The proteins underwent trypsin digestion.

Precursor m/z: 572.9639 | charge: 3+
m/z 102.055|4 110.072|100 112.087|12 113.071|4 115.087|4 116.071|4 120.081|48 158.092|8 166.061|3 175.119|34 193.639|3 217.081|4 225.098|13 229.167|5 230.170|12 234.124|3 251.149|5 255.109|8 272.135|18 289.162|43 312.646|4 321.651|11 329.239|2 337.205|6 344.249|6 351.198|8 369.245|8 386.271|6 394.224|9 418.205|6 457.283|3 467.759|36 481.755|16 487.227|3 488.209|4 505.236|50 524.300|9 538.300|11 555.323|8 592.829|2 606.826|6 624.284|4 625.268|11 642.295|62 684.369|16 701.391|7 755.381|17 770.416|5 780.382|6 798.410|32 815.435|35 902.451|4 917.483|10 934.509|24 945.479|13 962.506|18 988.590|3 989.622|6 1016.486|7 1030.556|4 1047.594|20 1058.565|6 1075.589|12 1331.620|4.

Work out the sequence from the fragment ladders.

The precursor m/z of 572.9639 at charge 3+ translates to a neutral mass of 1715.870 Da.

For the y series, read from the C-terminus and start from water plus a proton (19.018):
y1 175.119: +156.101 = R
y2 289.162: +114.043 = N
y3 418.205: +129.043 = E
y4 505.236: +87.031 = S
y5 642.295: +137.059 = H
y6 755.381: +113.086 = L/I
y7 902.451: +147.070 = F
y8 1016.486: +114.035 = N
y10 1331.620: +315.134 = possibly E + W (order not shown)
Final y -> MH+: 385.26 = R with the terminal +229.16

Reading the b ions from the N-terminus, with a proton (1.007) as the start:
b1 386.271: +385.264 = R with the terminal +229.16
b3 701.391: +315.120 = possibly E + W (order not shown)
b4 815.435: +114.044 = N
b5 962.506: +147.071 = F
b6 1075.589: +113.083 = L/I

These singly charged ions give only part of the sequence: (+229.16)-R(315.120 Da)NFLHSENR. Any L could be I.

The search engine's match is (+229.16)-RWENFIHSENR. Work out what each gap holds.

WE weighs 315.122, for the gap of 315.120.
Its calculated mass is 1715.869 Da, and the precursor gives 1715.870.

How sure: confident, 99%
Marked peaks:
- Imm-E, 102.055
- Imm-H, 110.072
- Imm-R-NH3, 112.087
- Imm-F, 120.081
- y1-NH3, 158.092
- y1, 175.119
- b1²⁺, 193.639
- int(SE), 217.081
- int(HS), 225.098
- whole tag, 230.170
- int(IH), 251.149
- y2-NH3, 272.135
- y2, 289.162
- y5-H2O²⁺, 312.646
- y5²⁺, 321.651
- b3²⁺, 351.198
- b1, 386.271
- y3, 418.205
- b5²⁺, 481.755
- y4-H2O, 487.227
- y4-NH3, 488.209
- y4, 505.236
- b6²⁺, 538.300
- b2-NH3, 555.323
- b7²⁺, 606.826
- y5-H2O, 624.284
- y5-NH3, 625.268
- y5, 642.295
- b3-NH3, 684.369
- b3, 701.391
- y6, 755.381
- b4-NH3, 798.410
- b4, 815.435
- y7, 902.451
- a5, 934.509
- b5-NH3, 945.479
- b5, 962.506
- y8, 1016.486
- a6, 1047.594
- b6-NH3, 1058.565
- b6, 1075.589
- y10, 1331.620